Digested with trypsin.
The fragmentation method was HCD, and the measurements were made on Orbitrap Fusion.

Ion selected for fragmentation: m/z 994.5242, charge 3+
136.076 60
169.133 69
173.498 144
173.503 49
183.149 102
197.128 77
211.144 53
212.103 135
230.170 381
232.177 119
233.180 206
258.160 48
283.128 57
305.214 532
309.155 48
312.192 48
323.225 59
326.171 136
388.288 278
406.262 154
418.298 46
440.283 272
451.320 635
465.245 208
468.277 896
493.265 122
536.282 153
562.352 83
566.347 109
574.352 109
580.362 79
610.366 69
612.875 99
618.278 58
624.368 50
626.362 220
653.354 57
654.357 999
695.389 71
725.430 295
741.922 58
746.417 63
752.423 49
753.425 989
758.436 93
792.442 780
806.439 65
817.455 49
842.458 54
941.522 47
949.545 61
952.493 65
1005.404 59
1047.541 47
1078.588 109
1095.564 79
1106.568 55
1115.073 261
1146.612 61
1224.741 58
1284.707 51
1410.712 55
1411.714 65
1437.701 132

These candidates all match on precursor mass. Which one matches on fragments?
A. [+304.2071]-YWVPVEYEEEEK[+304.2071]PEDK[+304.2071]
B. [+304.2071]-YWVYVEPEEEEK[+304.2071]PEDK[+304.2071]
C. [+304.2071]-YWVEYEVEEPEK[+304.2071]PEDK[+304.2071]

Answer: A

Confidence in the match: 99%
Ions assigned:
136.076: Imm-Y
169.133: VP-28 internal
197.128: VP internal
305.214: cleaved tag
326.171: PVE internal
440.283: a(1)
451.320: y(1)
468.277: b(1)
562.352: EK[+304.2071] internal
566.347: y(2)
612.875: y(5)(2+)
618.278: PVEYE internal
626.362: a(2)
654.357: b(2)
695.389: y(3)
725.430: a(3)
741.922: y(7)(2+)
753.425: b(3)
792.442: y(4)
806.439: y(8)(2+)
949.545: b(5)
952.493: y(10)(2+)
1078.588: b(6)
1095.564: b(12)(2+)
1106.568: y(13)-17(2+)
1115.073: y(13)(2+)
1224.741: y(5)